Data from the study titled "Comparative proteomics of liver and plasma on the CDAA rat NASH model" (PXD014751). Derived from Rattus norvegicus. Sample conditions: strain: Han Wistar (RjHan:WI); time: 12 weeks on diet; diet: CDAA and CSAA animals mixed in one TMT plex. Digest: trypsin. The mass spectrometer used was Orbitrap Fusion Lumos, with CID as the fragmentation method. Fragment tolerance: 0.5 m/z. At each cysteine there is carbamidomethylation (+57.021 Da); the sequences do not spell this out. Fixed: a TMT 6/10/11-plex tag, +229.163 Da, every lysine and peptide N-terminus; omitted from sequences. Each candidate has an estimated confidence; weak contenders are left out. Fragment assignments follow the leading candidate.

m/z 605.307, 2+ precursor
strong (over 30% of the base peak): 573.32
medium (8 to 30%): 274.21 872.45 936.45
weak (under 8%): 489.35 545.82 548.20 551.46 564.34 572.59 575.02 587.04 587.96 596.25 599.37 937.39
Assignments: 274.21 is y2 +VR; 489.35 is b3 +STA; 936.45 is b7; 596.25 is p-H2O²⁺; 937.39 is b7 13C
Peptide: STAM[Oxidation]QGDVR
Confidence: tentative, 45%